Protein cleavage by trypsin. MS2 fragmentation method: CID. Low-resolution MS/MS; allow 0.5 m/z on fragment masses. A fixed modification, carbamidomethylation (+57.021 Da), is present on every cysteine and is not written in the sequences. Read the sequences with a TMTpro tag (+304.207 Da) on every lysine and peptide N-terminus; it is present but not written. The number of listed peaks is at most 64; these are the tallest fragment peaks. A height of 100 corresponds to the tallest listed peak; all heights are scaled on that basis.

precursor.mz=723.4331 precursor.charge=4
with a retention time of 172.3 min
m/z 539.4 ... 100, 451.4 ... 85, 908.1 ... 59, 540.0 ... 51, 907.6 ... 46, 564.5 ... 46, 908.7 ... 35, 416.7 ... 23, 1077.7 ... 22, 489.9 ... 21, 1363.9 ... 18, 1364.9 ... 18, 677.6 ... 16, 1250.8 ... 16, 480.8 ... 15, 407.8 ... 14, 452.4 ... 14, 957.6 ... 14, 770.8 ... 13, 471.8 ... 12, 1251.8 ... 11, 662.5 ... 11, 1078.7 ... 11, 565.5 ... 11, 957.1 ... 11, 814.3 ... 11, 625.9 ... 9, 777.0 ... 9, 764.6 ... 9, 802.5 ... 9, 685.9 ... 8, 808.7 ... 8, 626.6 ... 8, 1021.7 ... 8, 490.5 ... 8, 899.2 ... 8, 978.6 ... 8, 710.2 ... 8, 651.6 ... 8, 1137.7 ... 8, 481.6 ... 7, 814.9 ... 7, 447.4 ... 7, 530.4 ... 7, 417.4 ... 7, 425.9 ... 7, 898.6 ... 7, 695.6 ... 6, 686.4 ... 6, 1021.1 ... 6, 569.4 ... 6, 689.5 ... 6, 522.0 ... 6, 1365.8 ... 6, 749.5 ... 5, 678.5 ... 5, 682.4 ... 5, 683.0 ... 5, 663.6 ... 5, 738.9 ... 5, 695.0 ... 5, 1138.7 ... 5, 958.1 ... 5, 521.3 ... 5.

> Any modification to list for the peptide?
No, there is none to report.

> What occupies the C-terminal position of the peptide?
K (lysine).

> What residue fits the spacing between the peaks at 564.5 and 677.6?
A gap of 113.1 fits leucine or isoleucine (L/I), residue mass 113.1.

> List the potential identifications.
AASQSTQVPTITEGVAAALLLLK (near certain, 99%)

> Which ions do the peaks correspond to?
447.4 b2 | 451.4 y1 | 452.4 y1 13C | 489.9 b7^2 | 539.4 b8^2 | 564.5 y2 | 565.5 y2 13C | 662.5 b4 | 663.6 b4 13C | 677.6 y3 | 678.5 y3 13C | 685.9 b11-18^2 | 695.0 b11^2 | 749.5 b5 | 808.7 y13^2 | 898.6 y15-18^2 | 907.6 y15^2 | 957.1 y16^2 | 978.6 b7 | 1021.1 y17^2 | 1077.7 b8 | 1078.7 b8 13C

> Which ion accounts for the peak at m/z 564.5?
Peak at m/z 564.5, assigned y2: the last 2 residues (LK), charge 1+.

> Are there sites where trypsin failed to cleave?
Zero missed sites.

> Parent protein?
Stalled ribosome sensor GCN1 (GCN1, Q92616), residues 476 to 498.